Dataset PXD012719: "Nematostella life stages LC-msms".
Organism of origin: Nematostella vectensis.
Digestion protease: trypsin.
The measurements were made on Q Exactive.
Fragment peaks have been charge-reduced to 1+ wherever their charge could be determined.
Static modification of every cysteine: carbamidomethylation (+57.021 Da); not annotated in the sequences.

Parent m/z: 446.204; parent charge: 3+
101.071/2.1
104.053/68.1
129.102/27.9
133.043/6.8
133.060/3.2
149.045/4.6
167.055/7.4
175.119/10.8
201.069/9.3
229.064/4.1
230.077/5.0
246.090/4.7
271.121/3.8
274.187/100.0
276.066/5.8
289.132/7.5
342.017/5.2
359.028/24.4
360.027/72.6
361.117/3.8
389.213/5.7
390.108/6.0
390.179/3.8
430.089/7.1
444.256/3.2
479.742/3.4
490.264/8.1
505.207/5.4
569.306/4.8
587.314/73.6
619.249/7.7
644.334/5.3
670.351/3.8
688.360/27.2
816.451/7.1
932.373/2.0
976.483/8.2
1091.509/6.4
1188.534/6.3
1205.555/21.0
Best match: MNDCKTPTDVR [confident, 99%]
PTMs: only the fixed ones
Chemical formula: C52H89N17O20S2
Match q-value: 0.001
Observed mass: 1335.590 Da
Order taken from the database: none
Annotated peaks: 175.119 is y1; 274.187 is y2; 389.213 is y3; 490.264 is y4; 587.314 is y5; 688.360 is y6; 816.451 is y7; 976.483 is y8; 1091.509 is y9; 1205.555 is y10; 246.090 is b2; 361.117 is b3; 569.306 is y5-H2O; 670.351 is y6-H2O; 479.742 is y8-H2O^2+; 1188.534 is y10-NH3; 229.064 is b2-NH3; 230.077 is internal ND; 276.066 is internal DC; 289.132 is internal CK; 390.108 is internal NDC; 390.179 is internal CKT; 505.207 is internal DCKT; 104.053 is immonium M; 133.043 is immonium C(cam)